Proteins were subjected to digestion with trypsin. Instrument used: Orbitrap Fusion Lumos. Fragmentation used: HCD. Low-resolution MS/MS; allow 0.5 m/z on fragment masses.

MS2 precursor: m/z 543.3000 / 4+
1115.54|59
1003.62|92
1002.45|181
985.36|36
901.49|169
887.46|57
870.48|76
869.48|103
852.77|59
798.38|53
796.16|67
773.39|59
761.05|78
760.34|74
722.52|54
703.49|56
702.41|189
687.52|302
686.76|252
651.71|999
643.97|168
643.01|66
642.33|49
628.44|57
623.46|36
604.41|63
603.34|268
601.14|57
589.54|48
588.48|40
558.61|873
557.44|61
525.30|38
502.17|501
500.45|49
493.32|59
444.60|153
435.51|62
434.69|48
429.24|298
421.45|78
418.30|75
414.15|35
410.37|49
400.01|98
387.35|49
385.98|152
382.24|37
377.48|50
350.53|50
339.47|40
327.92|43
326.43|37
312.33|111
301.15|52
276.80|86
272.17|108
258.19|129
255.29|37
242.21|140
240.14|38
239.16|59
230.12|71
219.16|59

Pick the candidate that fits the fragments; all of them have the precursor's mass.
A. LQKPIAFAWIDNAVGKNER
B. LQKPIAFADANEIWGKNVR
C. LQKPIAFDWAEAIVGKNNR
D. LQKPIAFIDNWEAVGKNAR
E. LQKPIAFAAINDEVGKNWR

A
Matching b and y ions: 28 for A, 17 for B, 17 for C, 15 for D and 20 for E.

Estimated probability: 0.99
Ions assigned:
242.21,b2
400.01,b7++
418.30,y3
444.60,y8++
502.17,y9++
558.61,y10++
603.34,y5
604.41,y5 iso1
643.97,y17+++
651.71,y11++
686.76,y12++ or y18+++
702.41,y6
703.49,y6 iso1
760.34,y13++
773.39,y7
796.16,y14++
798.38,b7
869.48,b8 or y8-H2O
887.46,y8
1002.45,y9
1003.62,y9 iso1
1115.54,y10